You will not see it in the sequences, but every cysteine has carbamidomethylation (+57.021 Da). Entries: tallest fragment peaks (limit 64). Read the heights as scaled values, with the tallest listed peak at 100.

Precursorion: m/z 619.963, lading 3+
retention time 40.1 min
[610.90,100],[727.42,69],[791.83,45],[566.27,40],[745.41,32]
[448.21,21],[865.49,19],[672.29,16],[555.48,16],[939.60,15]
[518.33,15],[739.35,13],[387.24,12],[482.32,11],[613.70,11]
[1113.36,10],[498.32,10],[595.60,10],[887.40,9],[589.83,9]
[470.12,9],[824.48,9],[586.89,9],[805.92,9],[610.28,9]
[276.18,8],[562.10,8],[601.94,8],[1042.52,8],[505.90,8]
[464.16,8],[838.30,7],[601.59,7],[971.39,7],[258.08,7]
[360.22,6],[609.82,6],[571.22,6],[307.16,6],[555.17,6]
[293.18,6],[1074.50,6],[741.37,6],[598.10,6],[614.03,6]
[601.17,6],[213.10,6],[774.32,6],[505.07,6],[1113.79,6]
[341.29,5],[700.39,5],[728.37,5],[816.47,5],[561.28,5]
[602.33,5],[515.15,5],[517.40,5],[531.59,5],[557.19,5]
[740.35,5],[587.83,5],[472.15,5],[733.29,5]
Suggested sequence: KGEAEPDPFAAPKDEEK [confident]
Modified residues: none; Calculated mass: 1856.8792 Da; Cleavages seen: 8 of 16; Source protein: Translocation protein SEC62 (AB1Y20_014822, A0AB34JYK9); Protein positions: 340-356; Organism: Prymnesium parvum; Observed mass: 1856.867 Da
Peaks accounted for:
y2	276.18
y3-H2O	387.24
b5-NH3	498.32
b5	515.15
y10++	566.27
y12++	672.29
b7 or b14++	727.42
y6	745.41
b15++	791.83
y7	816.47
b8	824.48
y16++	865.49
y8	887.40
b9	971.39
b10	1042.52
b11	1113.36

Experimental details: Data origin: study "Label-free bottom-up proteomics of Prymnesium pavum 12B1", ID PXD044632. Species sampled: Prymnesium parvum. Sample details: strain: 12B1; material: lyophilized cell pellet; extract: tryptic peptides (urea/SDS lysate). The protease used was trypsin. Data were collected with CID fragmentation on Orbitrap Fusion. Expect fragment mass errors of up to 0.5 m/z.